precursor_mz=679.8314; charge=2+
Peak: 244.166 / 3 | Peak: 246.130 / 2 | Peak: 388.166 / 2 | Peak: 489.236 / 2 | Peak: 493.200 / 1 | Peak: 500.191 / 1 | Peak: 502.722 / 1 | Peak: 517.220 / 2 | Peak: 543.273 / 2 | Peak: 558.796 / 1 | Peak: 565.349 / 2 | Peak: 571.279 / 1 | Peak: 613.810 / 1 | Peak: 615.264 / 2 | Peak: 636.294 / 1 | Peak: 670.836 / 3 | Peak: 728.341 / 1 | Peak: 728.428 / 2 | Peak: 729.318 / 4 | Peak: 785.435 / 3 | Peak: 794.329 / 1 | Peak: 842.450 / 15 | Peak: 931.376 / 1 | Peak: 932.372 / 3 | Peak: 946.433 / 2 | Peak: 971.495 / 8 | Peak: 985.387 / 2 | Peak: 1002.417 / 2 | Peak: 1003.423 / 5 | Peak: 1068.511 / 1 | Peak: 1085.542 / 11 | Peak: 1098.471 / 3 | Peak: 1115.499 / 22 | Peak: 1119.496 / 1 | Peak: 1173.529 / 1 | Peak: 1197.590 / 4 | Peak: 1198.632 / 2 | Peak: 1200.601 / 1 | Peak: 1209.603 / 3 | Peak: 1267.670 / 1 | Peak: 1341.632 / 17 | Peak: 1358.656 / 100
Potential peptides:
#1 C[Carbamidomethyl]LNEGGYHAIPK (99%)
Formula: C59H91N17O18S; Intensity explained: 76%; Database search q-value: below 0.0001; Observed mass: 1357.648 Da; Residues whose order the peaks leave open: G6-Y7, P11-K12
Annotated peaks: 244.166 [y2] | 565.349 [y5] | 785.435 [y7] | 842.450 [y8] | 971.495 [y9] | 1085.542 [y10] | 543.273 [y10++] | 1198.632 [y11] | 388.166 [b3] | 794.329 [b7] | 931.376 [b8] | 1002.417 [b9] | 1115.499 [b10] | 1068.511 [y10-NH3] | 985.387 [b9-NH3] | 493.200 [b9-NH3++] | 1098.471 [b10-NH3] | 246.130 [a2] | 670.836 [parent-H2O++] | 1358.656 [parent]

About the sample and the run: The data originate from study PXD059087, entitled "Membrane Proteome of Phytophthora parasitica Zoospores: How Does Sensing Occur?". Sample origin: Phytophthora nicotianae. The sample: material: zoospore flagella membrane fraction; time: zoospore stage; medium: V8 liquid medium, then 2% water agar for 7 days, zoospores released in water; extract: membrane-enriched (Mem-PER), SDS-PAGE gel band in-gel tryptic digest. Enzymatic digestion was performed using trypsin. The experiment used timsTOF Pro as its mass spectrometer.